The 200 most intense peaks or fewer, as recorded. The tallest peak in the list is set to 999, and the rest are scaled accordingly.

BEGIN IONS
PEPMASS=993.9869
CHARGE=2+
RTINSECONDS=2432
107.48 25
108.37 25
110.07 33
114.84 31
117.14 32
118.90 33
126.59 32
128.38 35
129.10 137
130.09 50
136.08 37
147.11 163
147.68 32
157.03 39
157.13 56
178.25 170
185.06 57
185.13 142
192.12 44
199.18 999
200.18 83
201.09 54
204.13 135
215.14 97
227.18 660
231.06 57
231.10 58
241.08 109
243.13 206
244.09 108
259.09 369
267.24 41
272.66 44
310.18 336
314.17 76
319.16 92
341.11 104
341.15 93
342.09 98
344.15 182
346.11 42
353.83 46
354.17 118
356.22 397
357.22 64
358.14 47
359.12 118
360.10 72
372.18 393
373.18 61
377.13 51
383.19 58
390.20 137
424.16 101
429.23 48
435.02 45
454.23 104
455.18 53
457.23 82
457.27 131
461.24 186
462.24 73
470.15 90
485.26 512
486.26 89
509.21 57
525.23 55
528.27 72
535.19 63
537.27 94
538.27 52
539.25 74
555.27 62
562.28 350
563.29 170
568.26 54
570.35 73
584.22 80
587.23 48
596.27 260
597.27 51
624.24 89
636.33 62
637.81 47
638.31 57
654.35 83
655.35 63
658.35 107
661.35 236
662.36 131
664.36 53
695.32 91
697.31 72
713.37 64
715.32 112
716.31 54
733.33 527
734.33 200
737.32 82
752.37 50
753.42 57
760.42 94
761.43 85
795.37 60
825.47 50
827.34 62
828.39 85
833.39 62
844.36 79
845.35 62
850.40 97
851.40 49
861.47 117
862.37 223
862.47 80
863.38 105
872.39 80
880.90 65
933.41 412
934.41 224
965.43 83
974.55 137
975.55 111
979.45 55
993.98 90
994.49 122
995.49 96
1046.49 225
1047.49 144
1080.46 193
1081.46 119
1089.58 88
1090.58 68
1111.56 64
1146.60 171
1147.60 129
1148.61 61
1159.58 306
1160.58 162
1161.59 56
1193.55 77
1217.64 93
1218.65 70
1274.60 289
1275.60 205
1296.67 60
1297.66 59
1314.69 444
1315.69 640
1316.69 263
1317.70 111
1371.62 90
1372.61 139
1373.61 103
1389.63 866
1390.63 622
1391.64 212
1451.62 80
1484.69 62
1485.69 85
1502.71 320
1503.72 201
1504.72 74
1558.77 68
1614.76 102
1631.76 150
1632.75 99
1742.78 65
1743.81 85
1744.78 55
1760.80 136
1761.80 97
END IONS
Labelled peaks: 199.18 a2; 1389.63 y12; 227.18 b2; 1390.63 y12 isotope; 733.33 y6; 485.26 b4; 933.41 y8; 356.22 b3; 372.18 int. IEE; 259.09 int. EE; 310.18 y2; 1502.71 y13; 1159.58 y10; 1274.60 y11; 596.27 y5; 1046.49 y9; 934.41 y8 isotope; 862.37 y7; 1391.64 y12 2nd isotope; 243.13 int. IE; 1275.60 y11 isotope; 1503.72 y13 isotope; 734.33 y6 isotope; 344.15 int. LN(+0.98)D; 147.11 y1; 1160.58 y10 isotope; 1631.76 y14; 1047.49 y9 isotope; 185.13 int. LA; 1372.61 y12-NH3; 129.10 y1-H2O; 1760.80 y15; 457.27 a4; 994.49 parent++ isotope; 354.17 int. IEE-H2O; 715.32 y6-H2O; 241.08 int. EE-H2O; 863.38 y7 isotope; 1373.61 y12-NH3 isotope; 424.16 int. HGND; 1761.80 y15 isotope; 215.14 int. IE-CO; 695.32 y12++; 993.98 parent++; 1371.62 y12-H2O; 486.26 b4 isotope; 828.39 b7; 1485.69 y13-NH3; 200.18 a2 isotope; 457.23 int. LN(+0.98)DL; 872.39 y15-NH3++; 844.36 y7-H2O; 314.17 int. LAE; 539.25 y4; 1504.72 y13 2nd isotope; 880.90 y15++; 1742.78 y15-H2O; 357.22 b3 isotope; 713.37 b6; 845.35 y7-NH3; 373.18 int. IEE isotope; 231.10 int. EE-CO; 638.31 y11++ isotope; 231.06 int. N(+0.98)D; 1161.59 y10 2nd isotope; 157.13 int. LA-CO; 201.09 int. AE; 716.31 y6-H2O isotope; 597.27 y5 isotope; 130.09 y1-NH3; 637.81 y11++; 136.08 imm. Y; 110.07 imm. H
Proposed peptides:
1) LIEELN(+0.98)DLLAEHGNDYK [confident]
PTMs: deamidation on N6
Formula: C87H135N21O32
Error: +0.5 ppm
Share of listed intensity explained: 59%
Bond coverage: 14 of 16
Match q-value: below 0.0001
Protein: Pyrophosphate--fructose 6-phosphate 1-phosphotransferase (pfp, A0A2M8TLD3)
Location: 319-335
Taxon: Prevotella intermedia
Precursor neutral mass: 1985.959 Da
Residues whose order the peaks leave open: N14-D15

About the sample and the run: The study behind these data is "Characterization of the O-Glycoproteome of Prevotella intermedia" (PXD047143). Derived from Prevotella intermedia ATCC 25611 = DSM 20706. The sample: strain: ATCC 25611. Protein digestion was performed with trypsin. Setup: Orbitrap Fusion Lumos, HCD.